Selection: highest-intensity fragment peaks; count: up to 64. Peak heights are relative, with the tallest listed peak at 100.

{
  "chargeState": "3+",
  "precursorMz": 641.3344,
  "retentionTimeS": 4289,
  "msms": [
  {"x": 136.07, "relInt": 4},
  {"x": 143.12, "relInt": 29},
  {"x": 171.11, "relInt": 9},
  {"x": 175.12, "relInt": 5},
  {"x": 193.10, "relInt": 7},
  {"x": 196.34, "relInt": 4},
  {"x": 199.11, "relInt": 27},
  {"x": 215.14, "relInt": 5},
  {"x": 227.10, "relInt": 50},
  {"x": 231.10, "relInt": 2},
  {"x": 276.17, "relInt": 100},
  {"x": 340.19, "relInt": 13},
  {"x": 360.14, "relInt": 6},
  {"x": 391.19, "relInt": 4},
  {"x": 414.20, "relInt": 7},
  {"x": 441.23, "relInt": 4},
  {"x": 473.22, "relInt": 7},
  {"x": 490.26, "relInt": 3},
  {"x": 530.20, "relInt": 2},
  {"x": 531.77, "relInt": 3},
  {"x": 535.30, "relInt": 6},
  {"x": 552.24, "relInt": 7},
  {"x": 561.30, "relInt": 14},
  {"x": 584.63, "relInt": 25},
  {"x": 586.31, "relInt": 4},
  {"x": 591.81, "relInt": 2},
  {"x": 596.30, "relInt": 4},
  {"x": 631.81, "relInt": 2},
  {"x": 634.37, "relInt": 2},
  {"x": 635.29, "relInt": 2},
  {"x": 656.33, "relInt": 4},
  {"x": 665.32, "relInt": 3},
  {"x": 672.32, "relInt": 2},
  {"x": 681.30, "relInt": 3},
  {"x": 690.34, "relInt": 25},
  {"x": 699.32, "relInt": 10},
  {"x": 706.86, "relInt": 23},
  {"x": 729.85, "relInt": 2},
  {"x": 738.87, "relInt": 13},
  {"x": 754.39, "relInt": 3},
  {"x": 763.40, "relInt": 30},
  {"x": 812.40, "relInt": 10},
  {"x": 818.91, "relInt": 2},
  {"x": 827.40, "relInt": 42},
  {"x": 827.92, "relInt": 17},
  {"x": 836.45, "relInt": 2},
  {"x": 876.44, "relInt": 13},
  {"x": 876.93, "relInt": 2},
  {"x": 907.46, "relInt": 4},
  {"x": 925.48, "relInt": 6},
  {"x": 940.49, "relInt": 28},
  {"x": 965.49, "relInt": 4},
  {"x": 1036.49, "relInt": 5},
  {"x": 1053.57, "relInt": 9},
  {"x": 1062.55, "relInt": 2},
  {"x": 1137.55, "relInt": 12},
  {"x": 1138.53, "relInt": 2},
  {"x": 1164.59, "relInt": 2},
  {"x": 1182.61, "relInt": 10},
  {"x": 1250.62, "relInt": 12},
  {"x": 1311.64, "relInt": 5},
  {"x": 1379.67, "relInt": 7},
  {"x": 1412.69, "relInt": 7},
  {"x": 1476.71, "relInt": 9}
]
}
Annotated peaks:
m/z 175.12: y1 +R
m/z 276.17: y2 +T
m/z 391.19: y3 +D
m/z 490.26: y4 +V
m/z 561.30: y5 +A
m/z 690.34: y6 +E
m/z 827.40: y7 +H
m/z 414.20: y7^2+
m/z 940.49: y8 +L
m/z 1053.57: y9 +I
m/z 1182.61: y10 +E
m/z 591.81: y10^2+
m/z 1311.64: y11 +E
m/z 656.33: y11^2+
m/z 1412.69: y12 +T
m/z 706.86: y12^2+
m/z 763.40: y13^2+ +I
m/z 827.92: y14^2+ +E
m/z 876.44: y15^2+ +P
m/z 584.63: y15^3+
m/z 171.11: b2 +AV
m/z 672.32: y6-H2O
m/z 1164.59: y10-H2O
m/z 754.39: y13-H2O^2+
m/z 818.91: y14-H2O^2+
m/z 143.12: a2
m/z 199.11: int. PE-CO
m/z 215.14: int. IT
m/z 227.10: int. PE
m/z 231.10: int. TE
m/z 340.19: int. PEI
m/z 360.14: int. TEE
m/z 441.23: int. PEIT
m/z 473.22: int. EITE
m/z 699.32: int. PEITEE
Candidate: AVPEITEEILHEAVDTR
Probability correct: 0.99
Molecular formula: C83H136N22O30; Theoretical neutral mass: 1920.9793 Da; Bonds covered: 15 of 16; Protein match: Uncharacterized protein (SMACR_01089, A0A8S8ZFK4); Observed mass: 1920.981 Da

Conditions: Species: Sordaria macrospora. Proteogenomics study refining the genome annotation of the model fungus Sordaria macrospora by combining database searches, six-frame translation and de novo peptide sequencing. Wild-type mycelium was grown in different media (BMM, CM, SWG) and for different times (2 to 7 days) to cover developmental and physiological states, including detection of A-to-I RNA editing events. The sample: strain: R19027 (wild type); genotype: wild type; genome: PRJNA391581; material: mycelium; time: 7 days; medium: BMM liquid medium; method: trypsin digestion, pH 8. For digestion, trypsin was used.